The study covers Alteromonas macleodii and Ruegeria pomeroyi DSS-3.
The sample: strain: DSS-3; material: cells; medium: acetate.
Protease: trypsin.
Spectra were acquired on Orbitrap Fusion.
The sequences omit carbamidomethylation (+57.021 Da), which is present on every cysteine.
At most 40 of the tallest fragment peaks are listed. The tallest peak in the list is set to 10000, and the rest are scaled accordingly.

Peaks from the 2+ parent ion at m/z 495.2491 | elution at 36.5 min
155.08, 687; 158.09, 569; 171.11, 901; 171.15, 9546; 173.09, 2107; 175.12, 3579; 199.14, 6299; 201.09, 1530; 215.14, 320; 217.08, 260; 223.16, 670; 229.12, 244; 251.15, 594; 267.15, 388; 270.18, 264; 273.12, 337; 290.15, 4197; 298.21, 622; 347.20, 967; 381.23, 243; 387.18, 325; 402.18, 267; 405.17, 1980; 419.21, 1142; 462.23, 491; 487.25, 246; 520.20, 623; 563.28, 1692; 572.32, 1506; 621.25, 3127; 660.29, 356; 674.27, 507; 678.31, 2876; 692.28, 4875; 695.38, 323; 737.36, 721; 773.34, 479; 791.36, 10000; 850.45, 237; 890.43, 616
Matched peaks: internal-AT-H2O = 155.08, y(1)-NH3 = 158.09, internal-VA = 171.11, a(2) = 171.15, internal-AT = 173.09, y(1) = 175.12, b(2) = 199.14, internal-TD = 217.08, internal-VVA = 270.18, y(2)-NH3 = 273.12, y(2) = 290.15, b(3) = 298.21, y(7)-H2O^2 = 387.18, y(3) = 405.17, y(4) = 520.20, y(5) = 621.25, y(6)-H2O = 674.27, y(6) = 692.28, y(7)-H2O = 773.34, y(7) = 791.36, y(8) = 890.43
Call: VVVATDDDR
Confidence: very strong
Modifications: none
Elemental formula: C40H68N12O17
Precursor mass error: +1.1 ppm
Explained intensity: 78%
Bonds covered: 8 of 8
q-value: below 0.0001
From protein: 3-deoxy-D-manno-octulosonate cytidylyltransferase (kdsB, Q5LWI2)
Protein positions: 51-59
Species: Ruegeria pomeroyi
Neutral mass: 988.484 Da
Residues whose order the peaks leave open: none
Probably co-isolated: AEIDTDTAR [z=2] - b(2) = 201.09, y(3) = 347.20, y(4) = 462.23, y(5) = 563.28, y(6) = 678.31